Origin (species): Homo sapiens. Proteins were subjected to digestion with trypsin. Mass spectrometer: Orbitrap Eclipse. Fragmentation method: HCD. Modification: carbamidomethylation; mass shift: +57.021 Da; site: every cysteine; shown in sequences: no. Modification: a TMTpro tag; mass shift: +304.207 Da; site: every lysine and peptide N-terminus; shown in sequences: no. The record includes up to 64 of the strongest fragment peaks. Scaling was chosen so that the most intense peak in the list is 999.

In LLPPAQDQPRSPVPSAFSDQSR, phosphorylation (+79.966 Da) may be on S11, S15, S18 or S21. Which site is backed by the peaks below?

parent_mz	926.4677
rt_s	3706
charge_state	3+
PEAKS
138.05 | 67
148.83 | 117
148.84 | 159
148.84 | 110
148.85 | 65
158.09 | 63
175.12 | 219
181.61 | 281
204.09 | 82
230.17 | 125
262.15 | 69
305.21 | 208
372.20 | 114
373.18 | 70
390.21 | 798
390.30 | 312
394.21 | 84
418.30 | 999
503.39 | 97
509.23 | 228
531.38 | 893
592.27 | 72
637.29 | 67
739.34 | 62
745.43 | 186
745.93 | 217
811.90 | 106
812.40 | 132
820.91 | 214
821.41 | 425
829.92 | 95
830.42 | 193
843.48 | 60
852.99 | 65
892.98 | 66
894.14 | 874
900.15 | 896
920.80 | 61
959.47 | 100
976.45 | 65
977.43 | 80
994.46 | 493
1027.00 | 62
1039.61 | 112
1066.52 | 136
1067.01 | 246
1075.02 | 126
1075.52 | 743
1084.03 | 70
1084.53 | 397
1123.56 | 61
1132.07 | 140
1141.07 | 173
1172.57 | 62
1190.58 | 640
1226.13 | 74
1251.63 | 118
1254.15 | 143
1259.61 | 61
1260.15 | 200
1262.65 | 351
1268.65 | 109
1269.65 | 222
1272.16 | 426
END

The site is S11: LLPPAQDQPRS[Phospho]PVPSAFSDQSR. The fragment evidence, y9 at 994.46 and y11 at 1190.58, agrees with S11 but not with S15. A fit to y5 at 592.27, y9 at 994.46 and y11 at 1190.58 is obtained with S11 and not with S18. On the basis of y3 at 390.21, y9 at 994.46 and y11 at 1190.58, the site that fits is S11, not S21.

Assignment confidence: 99%
Peaks accounted for: b1 (418.30) | b2 (531.38) | y3 (390.21) | y10-H2O (1075.52) | y11 (1190.58) | y9 (994.46) | a1 (390.30) | int PPAQD (509.23) | y1 (175.12) | b11-H3PO4++ M+1 (745.93) | y15-H3PO4++ (820.91) | whole tag (305.21) | b11-H3PO4++ (745.43) | y20-H3PO4++ (1075.02) | y3-H2O (372.20) | b7 (1039.61) | a2 (503.39) | int PPAQ (394.21) | y9-NH3 (977.43) | y5 (592.27) | y3-NH3 (373.18) | y2 (262.15) | int PPAQDQ (637.29) | y9-H2O (976.45) | y1-NH3 (158.09) | y6 (739.34) | y11-H2O (1172.57) | parent-NH3+++ (920.80) | b13-H3PO4++ (843.48)